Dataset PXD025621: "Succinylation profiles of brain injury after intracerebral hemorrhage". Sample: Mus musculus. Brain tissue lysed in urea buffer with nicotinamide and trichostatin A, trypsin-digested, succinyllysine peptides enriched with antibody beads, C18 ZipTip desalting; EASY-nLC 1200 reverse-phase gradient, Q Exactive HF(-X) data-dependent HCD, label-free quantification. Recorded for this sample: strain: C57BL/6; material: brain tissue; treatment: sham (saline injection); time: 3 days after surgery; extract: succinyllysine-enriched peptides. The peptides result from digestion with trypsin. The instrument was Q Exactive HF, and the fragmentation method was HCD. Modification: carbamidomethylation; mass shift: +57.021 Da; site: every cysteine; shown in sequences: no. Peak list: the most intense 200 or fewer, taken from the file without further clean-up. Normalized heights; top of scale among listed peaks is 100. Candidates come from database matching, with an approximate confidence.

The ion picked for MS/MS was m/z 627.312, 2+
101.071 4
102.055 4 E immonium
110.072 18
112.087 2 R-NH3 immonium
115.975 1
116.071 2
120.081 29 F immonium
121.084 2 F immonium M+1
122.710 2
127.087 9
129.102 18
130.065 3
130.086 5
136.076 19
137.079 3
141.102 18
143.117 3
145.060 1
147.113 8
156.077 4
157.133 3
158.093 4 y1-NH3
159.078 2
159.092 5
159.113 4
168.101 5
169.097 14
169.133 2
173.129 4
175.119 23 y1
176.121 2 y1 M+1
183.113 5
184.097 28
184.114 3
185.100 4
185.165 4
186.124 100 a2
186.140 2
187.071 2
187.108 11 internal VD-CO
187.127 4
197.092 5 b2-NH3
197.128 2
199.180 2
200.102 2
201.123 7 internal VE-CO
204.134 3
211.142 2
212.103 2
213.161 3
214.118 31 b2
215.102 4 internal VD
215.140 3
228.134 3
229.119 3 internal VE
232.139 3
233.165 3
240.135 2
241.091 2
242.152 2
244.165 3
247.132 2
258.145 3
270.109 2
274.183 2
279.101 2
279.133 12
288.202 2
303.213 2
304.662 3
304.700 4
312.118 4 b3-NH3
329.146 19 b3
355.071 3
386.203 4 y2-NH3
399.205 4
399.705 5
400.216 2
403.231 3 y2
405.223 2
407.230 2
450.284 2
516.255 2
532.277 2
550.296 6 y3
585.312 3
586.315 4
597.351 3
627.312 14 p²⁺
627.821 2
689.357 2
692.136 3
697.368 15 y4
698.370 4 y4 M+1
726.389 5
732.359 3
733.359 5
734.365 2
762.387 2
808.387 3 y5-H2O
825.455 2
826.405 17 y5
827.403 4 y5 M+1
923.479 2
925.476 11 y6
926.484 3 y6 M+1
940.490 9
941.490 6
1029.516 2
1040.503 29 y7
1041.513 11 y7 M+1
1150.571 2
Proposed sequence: NVDVEFFK[Succinyl]R
Conf.: very high, 99%
PTMs: succinylation on K8
Formula: C57H84N14O18
Calculated mass: 1252.6088 Da
Share of listed intensity explained: 51%
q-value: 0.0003
Protein match: Microtubule-associated protein 1B (Map1b, P14873)
Taxon: Mus musculus
Neutral mass: 1252.609 Da